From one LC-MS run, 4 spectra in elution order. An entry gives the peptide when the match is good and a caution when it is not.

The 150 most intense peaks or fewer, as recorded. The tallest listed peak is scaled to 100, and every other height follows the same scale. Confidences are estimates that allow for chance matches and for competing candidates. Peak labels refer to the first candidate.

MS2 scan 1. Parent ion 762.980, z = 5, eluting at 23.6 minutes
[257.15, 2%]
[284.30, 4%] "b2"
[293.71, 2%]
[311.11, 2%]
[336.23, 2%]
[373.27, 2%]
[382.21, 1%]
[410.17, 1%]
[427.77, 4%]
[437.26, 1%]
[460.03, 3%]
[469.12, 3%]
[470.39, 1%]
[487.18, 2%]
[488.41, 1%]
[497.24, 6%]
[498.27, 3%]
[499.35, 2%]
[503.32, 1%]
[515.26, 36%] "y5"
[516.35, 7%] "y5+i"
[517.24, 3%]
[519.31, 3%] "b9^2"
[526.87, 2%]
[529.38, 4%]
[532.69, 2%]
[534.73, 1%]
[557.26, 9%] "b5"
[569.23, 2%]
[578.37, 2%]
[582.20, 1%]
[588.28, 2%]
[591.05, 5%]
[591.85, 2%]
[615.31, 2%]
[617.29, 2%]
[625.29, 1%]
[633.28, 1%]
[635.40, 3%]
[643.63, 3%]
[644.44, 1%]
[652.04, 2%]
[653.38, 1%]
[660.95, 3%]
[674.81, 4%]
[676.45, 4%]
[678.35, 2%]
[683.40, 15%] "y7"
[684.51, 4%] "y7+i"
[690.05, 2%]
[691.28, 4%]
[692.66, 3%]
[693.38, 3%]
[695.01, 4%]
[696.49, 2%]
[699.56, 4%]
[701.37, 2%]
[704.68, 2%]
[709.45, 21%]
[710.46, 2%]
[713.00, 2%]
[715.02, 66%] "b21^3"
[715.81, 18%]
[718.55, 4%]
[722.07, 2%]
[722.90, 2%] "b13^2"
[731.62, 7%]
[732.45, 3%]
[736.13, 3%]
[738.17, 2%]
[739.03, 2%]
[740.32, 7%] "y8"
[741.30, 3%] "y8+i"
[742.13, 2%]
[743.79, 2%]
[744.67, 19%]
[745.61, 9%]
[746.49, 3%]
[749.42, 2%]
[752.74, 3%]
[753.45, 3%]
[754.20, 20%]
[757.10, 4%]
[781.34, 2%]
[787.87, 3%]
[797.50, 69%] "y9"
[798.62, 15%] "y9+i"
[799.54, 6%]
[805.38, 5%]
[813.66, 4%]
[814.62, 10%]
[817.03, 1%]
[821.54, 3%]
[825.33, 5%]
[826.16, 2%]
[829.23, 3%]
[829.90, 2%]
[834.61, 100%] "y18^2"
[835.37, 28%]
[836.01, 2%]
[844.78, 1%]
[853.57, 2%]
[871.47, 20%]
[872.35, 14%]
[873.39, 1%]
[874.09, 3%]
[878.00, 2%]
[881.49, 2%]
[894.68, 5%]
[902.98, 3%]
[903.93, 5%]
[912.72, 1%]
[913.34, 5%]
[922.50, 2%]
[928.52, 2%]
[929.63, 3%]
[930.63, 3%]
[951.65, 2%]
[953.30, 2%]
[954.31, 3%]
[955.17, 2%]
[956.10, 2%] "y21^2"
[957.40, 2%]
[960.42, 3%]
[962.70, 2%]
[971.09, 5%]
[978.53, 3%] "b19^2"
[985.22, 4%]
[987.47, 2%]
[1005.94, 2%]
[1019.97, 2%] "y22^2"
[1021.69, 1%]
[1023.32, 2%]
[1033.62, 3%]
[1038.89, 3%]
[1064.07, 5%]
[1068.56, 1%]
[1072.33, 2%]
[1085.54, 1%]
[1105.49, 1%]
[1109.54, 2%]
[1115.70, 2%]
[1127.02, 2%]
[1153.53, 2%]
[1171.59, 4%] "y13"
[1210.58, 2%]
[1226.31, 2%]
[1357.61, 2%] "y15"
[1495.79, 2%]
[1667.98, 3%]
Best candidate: WPSGERPARPGRPASAPQGADPGRGESTADGGPAPATAR at M+2
How sure: very strong, 98%
Other contenders: none
Monoisotopic mass: 3807.8538 Da
Share of listed intensity explained: 43%
Bonds covered: 14 of 38

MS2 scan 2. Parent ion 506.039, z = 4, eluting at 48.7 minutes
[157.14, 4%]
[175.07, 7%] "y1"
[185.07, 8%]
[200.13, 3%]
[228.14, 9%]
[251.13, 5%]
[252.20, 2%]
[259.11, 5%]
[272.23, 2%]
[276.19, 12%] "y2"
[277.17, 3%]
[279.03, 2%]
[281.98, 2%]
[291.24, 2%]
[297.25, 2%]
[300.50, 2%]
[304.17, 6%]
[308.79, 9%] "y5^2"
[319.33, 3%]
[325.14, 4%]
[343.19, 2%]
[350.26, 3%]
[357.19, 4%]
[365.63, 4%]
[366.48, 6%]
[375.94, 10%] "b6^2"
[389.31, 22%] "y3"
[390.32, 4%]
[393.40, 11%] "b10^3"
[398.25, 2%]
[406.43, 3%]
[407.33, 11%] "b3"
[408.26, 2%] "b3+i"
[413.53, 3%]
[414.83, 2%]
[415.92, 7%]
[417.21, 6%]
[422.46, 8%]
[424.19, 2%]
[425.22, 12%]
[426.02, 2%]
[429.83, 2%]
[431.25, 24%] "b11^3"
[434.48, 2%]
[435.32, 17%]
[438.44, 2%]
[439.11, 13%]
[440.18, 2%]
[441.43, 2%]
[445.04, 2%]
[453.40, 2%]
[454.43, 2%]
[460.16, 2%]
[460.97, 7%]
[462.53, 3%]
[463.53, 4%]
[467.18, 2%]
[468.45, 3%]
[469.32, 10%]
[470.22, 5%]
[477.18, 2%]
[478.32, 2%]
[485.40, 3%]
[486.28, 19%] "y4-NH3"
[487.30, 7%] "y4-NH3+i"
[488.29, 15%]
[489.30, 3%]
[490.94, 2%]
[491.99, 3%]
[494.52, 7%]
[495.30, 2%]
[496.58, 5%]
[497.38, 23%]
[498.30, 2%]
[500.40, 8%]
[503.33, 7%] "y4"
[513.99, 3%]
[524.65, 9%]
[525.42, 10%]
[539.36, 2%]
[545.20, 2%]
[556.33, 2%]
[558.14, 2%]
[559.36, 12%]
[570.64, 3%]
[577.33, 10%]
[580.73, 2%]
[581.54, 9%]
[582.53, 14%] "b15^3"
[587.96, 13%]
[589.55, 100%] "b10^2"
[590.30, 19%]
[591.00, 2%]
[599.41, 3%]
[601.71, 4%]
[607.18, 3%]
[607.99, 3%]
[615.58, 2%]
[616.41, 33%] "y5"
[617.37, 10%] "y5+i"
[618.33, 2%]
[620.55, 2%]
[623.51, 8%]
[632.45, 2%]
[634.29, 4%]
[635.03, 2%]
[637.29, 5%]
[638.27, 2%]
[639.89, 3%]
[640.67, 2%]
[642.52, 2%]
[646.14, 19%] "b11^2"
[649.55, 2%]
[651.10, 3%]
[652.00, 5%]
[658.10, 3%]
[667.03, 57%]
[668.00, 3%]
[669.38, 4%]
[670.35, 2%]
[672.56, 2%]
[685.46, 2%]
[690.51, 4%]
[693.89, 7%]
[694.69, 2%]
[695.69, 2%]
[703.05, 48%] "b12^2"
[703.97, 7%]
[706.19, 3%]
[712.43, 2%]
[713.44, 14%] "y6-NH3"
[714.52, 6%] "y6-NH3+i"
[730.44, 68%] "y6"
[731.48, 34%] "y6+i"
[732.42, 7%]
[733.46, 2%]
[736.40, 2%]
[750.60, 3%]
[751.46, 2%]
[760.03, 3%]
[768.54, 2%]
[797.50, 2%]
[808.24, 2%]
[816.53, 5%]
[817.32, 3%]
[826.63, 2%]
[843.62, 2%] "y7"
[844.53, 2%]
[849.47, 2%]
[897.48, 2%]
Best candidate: RLHTELVAQELNLNITR at M+1
How sure: very strong, 98%
Other contenders: none
Monoisotopic mass: 2019.1225 Da
Share of listed intensity explained: 46%
Bonds covered: 9 of 16

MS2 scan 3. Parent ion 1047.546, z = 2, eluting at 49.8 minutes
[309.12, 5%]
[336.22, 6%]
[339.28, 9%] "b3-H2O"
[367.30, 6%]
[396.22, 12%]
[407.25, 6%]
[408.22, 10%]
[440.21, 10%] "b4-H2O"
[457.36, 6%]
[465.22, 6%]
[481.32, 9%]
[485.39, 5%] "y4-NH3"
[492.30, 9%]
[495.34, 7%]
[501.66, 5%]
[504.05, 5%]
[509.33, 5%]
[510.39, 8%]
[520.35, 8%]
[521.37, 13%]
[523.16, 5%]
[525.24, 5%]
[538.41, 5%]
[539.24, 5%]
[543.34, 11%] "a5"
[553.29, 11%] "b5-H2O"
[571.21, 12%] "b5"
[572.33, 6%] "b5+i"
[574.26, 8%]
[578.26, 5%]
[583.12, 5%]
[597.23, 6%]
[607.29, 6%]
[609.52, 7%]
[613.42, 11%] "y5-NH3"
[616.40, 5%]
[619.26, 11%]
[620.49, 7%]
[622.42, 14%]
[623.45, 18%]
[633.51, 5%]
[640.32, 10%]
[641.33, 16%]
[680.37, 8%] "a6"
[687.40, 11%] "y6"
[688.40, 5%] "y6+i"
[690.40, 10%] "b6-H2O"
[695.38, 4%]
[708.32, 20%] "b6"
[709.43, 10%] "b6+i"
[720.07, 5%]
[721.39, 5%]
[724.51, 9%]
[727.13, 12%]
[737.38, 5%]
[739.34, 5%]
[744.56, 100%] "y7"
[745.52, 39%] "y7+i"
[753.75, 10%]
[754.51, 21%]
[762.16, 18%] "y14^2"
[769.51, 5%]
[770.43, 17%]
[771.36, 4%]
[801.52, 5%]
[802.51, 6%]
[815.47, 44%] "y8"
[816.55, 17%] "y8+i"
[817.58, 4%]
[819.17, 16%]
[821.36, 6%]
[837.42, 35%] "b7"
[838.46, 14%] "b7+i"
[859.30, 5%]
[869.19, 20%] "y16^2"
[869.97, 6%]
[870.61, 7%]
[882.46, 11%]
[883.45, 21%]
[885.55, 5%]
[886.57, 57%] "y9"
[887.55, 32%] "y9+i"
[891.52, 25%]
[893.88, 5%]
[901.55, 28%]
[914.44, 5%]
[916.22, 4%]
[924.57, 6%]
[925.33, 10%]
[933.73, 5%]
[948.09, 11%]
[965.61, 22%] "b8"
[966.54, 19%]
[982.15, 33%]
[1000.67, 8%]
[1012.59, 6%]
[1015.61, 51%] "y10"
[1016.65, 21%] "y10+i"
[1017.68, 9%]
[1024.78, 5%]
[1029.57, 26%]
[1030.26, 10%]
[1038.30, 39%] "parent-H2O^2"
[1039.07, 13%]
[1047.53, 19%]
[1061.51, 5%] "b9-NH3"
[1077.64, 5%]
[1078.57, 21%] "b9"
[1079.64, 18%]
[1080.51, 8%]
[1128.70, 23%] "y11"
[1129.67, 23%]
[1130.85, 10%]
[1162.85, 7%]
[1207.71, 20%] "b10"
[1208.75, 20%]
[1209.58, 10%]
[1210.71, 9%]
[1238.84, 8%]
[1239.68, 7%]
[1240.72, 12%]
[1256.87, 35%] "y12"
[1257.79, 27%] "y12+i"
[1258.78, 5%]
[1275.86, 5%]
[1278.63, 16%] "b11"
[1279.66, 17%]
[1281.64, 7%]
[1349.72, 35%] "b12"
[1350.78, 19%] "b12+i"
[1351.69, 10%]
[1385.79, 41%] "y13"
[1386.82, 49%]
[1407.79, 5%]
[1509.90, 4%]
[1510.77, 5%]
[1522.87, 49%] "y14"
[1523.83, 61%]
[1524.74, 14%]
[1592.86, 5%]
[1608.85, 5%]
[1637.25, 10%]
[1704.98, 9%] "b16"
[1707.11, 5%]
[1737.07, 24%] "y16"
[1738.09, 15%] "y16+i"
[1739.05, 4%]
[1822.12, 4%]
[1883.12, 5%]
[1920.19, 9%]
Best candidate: MPQTLHEQIEAAGGQILTR at M+1
How sure: strong, 85%
Other contenders: MPQTLHEQ[Deamidated]IEAAGGQILTR - very weak, 15%
Monoisotopic mass: 2092.0735 Da
Share of listed intensity explained: 48%
Bonds covered: 11 of 18

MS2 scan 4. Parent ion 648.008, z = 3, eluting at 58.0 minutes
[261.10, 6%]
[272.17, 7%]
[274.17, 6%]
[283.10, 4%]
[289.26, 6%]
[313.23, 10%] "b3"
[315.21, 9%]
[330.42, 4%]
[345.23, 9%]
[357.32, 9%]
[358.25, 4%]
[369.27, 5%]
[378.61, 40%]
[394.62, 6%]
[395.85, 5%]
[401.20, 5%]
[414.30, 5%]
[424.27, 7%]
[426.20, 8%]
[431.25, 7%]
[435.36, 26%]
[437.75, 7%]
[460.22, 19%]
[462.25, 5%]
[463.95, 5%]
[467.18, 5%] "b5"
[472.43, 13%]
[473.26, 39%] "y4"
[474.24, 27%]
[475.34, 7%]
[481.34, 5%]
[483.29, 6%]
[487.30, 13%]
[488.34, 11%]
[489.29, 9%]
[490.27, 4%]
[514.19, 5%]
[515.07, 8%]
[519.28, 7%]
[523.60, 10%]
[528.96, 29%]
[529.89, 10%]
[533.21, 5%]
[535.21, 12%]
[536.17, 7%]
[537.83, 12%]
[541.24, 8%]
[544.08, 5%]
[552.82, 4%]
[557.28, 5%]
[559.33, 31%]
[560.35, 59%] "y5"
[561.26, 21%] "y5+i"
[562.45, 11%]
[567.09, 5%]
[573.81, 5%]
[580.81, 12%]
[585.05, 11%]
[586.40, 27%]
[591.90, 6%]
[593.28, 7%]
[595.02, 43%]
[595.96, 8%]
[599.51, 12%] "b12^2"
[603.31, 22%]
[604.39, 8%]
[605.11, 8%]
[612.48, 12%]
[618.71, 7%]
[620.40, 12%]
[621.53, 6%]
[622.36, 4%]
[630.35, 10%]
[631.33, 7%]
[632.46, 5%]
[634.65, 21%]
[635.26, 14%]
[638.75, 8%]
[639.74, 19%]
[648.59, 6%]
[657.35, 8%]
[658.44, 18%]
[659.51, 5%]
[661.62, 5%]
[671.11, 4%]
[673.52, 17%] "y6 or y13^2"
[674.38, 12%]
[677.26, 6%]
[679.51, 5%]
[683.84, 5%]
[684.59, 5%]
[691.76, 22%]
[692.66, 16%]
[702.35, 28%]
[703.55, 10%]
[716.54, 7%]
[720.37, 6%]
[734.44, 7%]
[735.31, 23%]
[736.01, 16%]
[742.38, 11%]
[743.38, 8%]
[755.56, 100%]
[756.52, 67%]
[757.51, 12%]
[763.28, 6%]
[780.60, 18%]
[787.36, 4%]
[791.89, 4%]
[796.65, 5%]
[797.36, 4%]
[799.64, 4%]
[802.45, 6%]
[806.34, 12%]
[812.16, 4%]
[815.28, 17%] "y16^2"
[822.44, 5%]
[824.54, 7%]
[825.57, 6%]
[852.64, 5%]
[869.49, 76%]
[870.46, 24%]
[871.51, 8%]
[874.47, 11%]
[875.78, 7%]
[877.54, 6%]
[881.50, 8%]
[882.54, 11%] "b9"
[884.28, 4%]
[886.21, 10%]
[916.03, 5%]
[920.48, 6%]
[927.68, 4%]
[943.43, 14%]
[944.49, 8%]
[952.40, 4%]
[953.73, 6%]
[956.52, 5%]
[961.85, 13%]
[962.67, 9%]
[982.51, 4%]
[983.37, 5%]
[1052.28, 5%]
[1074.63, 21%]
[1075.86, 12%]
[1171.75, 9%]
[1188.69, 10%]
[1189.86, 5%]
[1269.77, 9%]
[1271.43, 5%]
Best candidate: LAQPGEAQSLSDALSGQLR at M+1
How sure: weak, 60%
Other contenders: none

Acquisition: Taxonomy: Cutibacterium granulosum DSM 20700. Digested with trypsin. Acquisition details: instrument Orbitrap Fusion Lumos, fragmentation CID. MS2 resolution: low (0.5 m/z tolerance).